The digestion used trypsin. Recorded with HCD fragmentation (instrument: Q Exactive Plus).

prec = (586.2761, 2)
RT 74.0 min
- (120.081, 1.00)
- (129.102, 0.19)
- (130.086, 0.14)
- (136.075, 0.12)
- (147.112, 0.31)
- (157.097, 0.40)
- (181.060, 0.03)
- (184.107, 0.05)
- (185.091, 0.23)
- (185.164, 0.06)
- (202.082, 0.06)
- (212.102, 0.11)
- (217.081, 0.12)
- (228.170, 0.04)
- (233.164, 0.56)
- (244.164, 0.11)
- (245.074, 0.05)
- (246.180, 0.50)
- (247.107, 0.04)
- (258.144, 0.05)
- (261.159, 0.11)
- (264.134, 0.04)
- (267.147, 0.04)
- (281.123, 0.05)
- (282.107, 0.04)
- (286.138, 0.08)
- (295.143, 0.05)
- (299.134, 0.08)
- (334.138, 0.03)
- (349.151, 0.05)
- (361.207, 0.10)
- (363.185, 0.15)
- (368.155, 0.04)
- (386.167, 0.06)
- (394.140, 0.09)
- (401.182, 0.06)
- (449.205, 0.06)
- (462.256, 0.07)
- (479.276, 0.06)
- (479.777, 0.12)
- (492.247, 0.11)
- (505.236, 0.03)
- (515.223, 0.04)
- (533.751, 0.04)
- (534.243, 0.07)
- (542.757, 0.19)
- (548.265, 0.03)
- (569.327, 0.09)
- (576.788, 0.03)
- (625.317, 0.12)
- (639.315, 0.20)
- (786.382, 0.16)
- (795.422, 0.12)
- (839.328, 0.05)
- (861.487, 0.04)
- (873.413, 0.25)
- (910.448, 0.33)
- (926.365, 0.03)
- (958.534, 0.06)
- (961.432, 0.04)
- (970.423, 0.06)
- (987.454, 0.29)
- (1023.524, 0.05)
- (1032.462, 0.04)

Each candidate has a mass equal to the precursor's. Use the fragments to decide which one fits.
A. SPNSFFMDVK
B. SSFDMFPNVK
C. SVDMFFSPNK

Answer: A

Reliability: high, 99%
Annotation:
120.081 imm(F)
129.102 y(1)-H2O+
130.086 y(1)-NH3+
147.112 y(1)+
157.097 a(2)+
184.107 PN-CO internal
185.091 b(2)+
202.082 NS internal
212.102 PN internal
228.170 y(2)-H2O+
246.180 y(2)+
267.147 FF-CO internal
281.123 b(3)-H2O+
282.107 b(3)-NH3+
295.143 FF internal
299.134 b(3)+
349.151 NSF internal
361.207 y(3)+
368.155 b(4)-H2O+
386.167 b(4)+
394.140 FMD internal
492.247 y(4)+
515.223 b(5)-H2O+
533.751 y(9)-H2O++
534.243 y(9)-NH3++
542.757 y(9)++
639.315 y(5)+
786.382 y(6)+
873.413 y(7)+
926.365 b(8)+
970.423 y(8)-NH3+
987.454 y(8)+